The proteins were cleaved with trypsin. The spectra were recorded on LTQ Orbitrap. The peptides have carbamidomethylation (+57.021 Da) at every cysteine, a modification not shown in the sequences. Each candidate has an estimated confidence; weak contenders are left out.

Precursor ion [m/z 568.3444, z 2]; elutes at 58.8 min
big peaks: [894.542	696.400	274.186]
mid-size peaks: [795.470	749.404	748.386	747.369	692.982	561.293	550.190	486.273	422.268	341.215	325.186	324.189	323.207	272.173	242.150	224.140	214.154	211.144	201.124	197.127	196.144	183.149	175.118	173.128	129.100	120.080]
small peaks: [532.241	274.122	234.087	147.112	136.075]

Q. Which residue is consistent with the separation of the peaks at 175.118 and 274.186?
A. Subtraction gives 99.068, which matches the residue mass of valine (V) (99.068).

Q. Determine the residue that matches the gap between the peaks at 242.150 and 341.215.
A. The separation is 99.065, consistent with valine (V) at residue mass 99.068.

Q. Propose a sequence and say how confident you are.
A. {"QIVVPLPDVR": 0.99}

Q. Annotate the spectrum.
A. 175.118 = y1 +R, 274.186 = y2 +V, 486.273 = y4 +PD, 696.400 = y6 +PL, 795.470 = y7 +V, 894.542 = y8 +V, 242.150 = b2 +QI, 341.215 = b3 +V, 224.140 = b2-H2O, 323.207 = b3-H2O, 324.189 = b3-NH3, 214.154 = a2, 183.149 = internal PL-CO, 197.127 = internal VP, 211.144 = internal PL

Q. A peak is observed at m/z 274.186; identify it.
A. m/z 274.186 is due to y2, that is, the last 2 residues (VR), charge 1+.

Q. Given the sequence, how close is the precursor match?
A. The theoretical m/z is 568.3453, which gives an error of -1.6 ppm.

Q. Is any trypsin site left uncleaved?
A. There are none.